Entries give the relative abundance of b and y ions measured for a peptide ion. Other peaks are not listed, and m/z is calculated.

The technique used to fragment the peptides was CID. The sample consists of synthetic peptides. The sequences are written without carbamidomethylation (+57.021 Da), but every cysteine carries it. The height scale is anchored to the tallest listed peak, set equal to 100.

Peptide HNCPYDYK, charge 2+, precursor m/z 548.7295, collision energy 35
252.109 (Intensität 9) b2
310.176 (Intensität 63) y2
394.145 (Intensität 3) b6 2+
412.140 (Intensität 5) b3
425.203 (Intensität 2) y3
480.200 (Intensität 1) y7 2+
672.256 (Intensität 3) b5
685.319 (Intensität 10) y5
787.283 (Intensität 100) b6
845.350 (Intensität 17) y6
950.346 (Intensität 8) b7
959.393 (Intensität 19) y7

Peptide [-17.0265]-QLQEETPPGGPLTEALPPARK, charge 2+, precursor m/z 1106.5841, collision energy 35
353.182 (Intensität 4) b3
471.304 (Intensität 4) y4
482.225 (Intensität 4) b4
568.357 (Intensität 63) y5
611.267 (Intensität 2) b5
625.367 (Intensität 2) y12 2+
653.878 (Intensität 2) y13 2+
681.441 (Intensität 5) y6
702.404 (Intensität 5) y14 2+
712.315 (Intensität 7) b6
750.930 (Intensität 100) y15 2+
752.478 (Intensität 11) y7
801.454 (Intensität 15) y16 2+
865.975 (Intensität 4) y17 2+
881.520 (Intensität 6) y8
906.420 (Intensität 2) b8
930.497 (Intensität 3) y18 2+
982.568 (Intensität 7) y9
994.526 (Intensität 1) y19 2+
1020.463 (Intensität 3) b10
1033.531 (Intensität 1) b20 2+
1192.705 (Intensität 12) y11
1249.726 (Intensität 7) y12
1306.748 (Intensität 9) y13
1403.801 (Intensität 17) y14
1500.853 (Intensität 54) y15
1531.728 (Intensität 2) b15
1601.901 (Intensität 4) y16
1644.812 (Intensität 2) b16

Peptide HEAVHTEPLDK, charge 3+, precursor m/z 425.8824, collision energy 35
147.113 (Intensität 5) y1
262.140 (Intensität 2) y2
267.109 (Intensität 4) b2
287.640 (Intensität 10) b5 2+
338.146 (Intensität 7) b3
402.685 (Intensität 10) b7 2+
420.217 (Intensität 100) y7 2+
437.214 (Intensität 8) b4
451.212 (Intensität 3) b8 2+
472.277 (Intensität 14) y4
505.269 (Intensität 4) y9 2+
507.754 (Intensität 5) b9 2+
565.267 (Intensität 34) b10 2+
569.791 (Intensität 7) y10 2+
574.273 (Intensität 8) b5
601.319 (Intensität 3) y5
702.367 (Intensität 9) y6
804.363 (Intensität 4) b7

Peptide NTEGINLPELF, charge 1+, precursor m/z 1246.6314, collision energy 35
505.266 (Intensität 46) y4
515.246 (Intensität 4) b5
618.350 (Intensität 16) y5
629.289 (Intensität 8) b6
732.393 (Intensität 18) y6
742.373 (Intensität 100) b7
839.426 (Intensität 1) b8
902.498 (Intensität 8) y8
968.468 (Intensität 15) b9
1031.541 (Intensität 8) y9
1081.552 (Intensität 84) b10
1132.589 (Intensität 5) y10